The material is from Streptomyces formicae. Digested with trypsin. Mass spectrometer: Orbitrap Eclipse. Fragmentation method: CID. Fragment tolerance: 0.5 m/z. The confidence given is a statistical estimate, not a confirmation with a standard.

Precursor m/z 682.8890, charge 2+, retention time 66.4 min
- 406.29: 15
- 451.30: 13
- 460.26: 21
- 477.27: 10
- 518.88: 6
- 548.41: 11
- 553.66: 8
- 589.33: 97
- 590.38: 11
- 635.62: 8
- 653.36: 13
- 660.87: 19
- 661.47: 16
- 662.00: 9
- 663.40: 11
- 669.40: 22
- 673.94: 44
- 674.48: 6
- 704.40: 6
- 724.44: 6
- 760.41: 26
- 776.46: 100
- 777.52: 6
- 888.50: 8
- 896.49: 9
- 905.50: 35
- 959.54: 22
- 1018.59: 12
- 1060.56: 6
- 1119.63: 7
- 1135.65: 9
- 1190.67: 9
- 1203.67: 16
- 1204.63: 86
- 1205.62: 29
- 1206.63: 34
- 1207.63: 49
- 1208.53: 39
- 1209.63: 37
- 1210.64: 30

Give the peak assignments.
- y4, 460.26
- y5, 589.33
- y6, 704.40
- y8, 888.50
- y9, 959.54
- b1, 406.29
- b2, 477.27
- b3, 548.41
- b4, 661.47
- b5, 776.46
- b6, 905.50
- b7, 1018.59
- b8, 1119.63
- b9, 1190.67
- precursor-H2O^2, 673.94
- y5 M+1, 590.38
- b5 M+1, 777.52

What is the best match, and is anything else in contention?
(+304.21)-TAALDELTAR
Match confidence: 99%

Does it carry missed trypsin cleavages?
Count: 0.